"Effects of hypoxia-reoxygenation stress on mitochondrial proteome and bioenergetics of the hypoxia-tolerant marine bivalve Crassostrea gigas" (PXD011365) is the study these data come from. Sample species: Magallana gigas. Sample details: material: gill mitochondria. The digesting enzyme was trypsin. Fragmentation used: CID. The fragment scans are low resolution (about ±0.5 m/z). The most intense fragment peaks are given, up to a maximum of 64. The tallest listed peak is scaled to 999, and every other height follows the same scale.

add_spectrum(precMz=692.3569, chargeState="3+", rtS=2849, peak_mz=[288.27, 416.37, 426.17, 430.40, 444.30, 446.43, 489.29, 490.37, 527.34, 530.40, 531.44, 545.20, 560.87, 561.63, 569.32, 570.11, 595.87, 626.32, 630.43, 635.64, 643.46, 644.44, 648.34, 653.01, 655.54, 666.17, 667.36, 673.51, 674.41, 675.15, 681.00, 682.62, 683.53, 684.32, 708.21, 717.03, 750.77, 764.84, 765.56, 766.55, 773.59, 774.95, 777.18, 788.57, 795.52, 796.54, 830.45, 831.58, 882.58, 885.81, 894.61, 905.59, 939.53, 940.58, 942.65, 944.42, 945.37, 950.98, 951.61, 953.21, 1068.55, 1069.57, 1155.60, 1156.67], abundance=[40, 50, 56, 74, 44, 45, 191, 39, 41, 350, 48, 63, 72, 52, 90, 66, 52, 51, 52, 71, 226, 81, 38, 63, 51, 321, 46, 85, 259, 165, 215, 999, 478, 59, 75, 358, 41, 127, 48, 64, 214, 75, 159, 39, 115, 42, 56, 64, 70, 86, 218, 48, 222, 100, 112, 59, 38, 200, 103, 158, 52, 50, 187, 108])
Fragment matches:
288.27 y2
416.37 y3
527.34 b5
530.40 y4
531.44 y4 M+1
595.87 b10++
643.46 y5
644.44 y5 M+1
653.01 b11++
655.54 b6
717.03 b12++
773.59 b13++
774.95 y12++
830.45 b14++
831.58 y13++
885.81 y7 or b15-H2O++
894.61 b15++ or b8-H2O
950.98 b16++
953.21 y15++
First choice: AVNELQKEYDNQINQIR
Confidence: near certain
Also possible: n/a
Modifications: none
Molecular formula: C88H143N27O31
Intensity explained: 31%
Cleavages seen: 11 of 16
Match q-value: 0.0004
Neutral mass: 2074.049 Da